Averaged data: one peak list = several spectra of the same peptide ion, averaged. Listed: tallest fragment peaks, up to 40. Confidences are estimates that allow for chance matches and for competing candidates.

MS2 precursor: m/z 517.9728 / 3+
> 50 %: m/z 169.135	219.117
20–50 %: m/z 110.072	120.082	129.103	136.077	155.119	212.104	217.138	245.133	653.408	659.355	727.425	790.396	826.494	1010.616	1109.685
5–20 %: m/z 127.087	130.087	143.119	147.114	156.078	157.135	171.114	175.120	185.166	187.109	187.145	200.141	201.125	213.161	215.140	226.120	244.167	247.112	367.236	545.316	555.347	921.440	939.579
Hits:
1) M(ox)VPVVALVGRPNVGK (99%)
Modified residues: oxidation on M1; Formula: C69H122N20O18S; Monoisotopic mass: 1550.8967 Da; Bonds covered: 7 of 14; Protein match: GTPase Der (der, P0A6P5); Protein positions: 1-15; Taxon: Escherichia coli; Stretches of unproven order: M1-V2, P3-V4, G9-G14
Labelled peaks: 147.114 y1, 727.425 y7, 826.494 y8, 939.579 y9, 1010.616 y10, 1109.685 y11, 555.347 y11++, 653.408 y13++, 247.112 b2, 129.103 y1-H2O, 130.087 y1-NH3, 187.109 y2-NH3, 219.117 a2, 367.236 int(PVVA)

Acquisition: The sample analysed here came from Escherichia coli. Fragmentation method: HCD.